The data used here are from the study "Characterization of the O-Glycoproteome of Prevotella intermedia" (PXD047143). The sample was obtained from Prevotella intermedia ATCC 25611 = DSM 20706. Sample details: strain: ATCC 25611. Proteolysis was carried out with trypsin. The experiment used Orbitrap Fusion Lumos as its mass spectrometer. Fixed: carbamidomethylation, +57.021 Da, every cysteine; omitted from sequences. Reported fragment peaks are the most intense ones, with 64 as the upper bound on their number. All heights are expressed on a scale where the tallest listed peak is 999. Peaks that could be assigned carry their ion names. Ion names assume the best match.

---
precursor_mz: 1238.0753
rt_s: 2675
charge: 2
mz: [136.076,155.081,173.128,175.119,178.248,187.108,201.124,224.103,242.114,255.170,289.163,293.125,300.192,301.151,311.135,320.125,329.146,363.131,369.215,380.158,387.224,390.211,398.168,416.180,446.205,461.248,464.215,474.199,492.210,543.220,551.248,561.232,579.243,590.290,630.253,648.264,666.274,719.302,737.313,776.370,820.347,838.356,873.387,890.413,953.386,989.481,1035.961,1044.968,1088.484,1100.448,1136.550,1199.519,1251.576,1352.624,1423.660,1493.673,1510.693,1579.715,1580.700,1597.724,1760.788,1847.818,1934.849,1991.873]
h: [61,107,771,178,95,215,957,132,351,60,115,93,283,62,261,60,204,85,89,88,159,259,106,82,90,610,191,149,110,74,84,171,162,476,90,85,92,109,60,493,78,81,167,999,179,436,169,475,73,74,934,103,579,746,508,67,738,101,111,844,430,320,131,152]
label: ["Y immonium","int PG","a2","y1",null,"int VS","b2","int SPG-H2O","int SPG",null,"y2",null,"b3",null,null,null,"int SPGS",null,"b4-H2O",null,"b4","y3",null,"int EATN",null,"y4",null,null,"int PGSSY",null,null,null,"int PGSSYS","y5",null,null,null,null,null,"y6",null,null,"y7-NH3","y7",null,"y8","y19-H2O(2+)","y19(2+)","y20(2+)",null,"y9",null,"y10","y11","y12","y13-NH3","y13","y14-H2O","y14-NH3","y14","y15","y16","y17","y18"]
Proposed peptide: TVVSPGSSYSSATDFVNWEATNR
Match probability: 0.99
PTMs: none; Chemical formula: C107H159N29O39; Backbone bonds with an ion: 21 of 22; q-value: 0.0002; Observed mass: 2474.136 Da